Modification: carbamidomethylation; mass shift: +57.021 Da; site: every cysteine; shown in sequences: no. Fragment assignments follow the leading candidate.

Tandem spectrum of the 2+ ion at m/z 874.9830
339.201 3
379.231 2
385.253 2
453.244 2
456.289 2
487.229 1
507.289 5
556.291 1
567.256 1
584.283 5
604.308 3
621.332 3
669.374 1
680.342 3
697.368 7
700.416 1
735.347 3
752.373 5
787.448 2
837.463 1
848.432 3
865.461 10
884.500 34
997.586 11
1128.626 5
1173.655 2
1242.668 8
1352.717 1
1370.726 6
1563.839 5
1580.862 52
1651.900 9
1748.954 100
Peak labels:
| m/z | ion |
|---|---|
| 339.20 | internal PLQ |
| 379.23 | b4+ |
| 385.25 | y3+ |
| 453.24 | internal PLQN |
| 456.29 | y4+ |
| 487.23 | internal LQNM |
| 507.29 | b5+ |
| 584.28 | internal PLQNM |
| 604.31 | b6-NH3+ |
| 621.33 | b6+ |
| 697.37 | internal PLQNML |
| 700.42 | y6+ |
| 735.35 | b7-NH3+ |
| 752.37 | b7+ |
| 787.45 | y7+ |
| 837.46 | a8+ |
| 848.43 | b8-NH3+ |
| 865.46 | b8+ |
| 884.50 | y8+ |
| 997.59 | y9+ |
| 1128.63 | y10+ |
| 1242.67 | y11+ |
| 1352.72 | y12-H2O+ |
| 1370.73 | y12+ |
| 1563.84 | y14-NH3+ |
| 1580.86 | y14+ |
| 1651.90 | y15+ |
| 1748.95 | precursor+ |
Sequence: PAPLQNMLPSLMAPLR
Confidence: firm, 99%
Not ruled out: none close
PTMs: none
Calculated mass: 1747.9477 Da
Precursor error: +2.1 ppm
Intensity explained: 97%
Bond coverage: 11 of 15
From protein: Collagen alpha-3(VI) chain (Col6a3, E9PWQ3)
Position in protein: 609-624
Species: Mus musculus
Observed mass: 1747.951 Da

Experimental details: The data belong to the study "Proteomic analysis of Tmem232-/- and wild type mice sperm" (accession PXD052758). The sample under study is from Mus musculus. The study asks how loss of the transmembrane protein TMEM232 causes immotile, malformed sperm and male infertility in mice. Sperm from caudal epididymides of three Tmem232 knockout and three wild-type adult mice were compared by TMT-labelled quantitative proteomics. The sample was digested using trypsin. Run on timsTOF Pro. Fragment peaks have been charge-reduced to 1+ wherever their charge could be determined.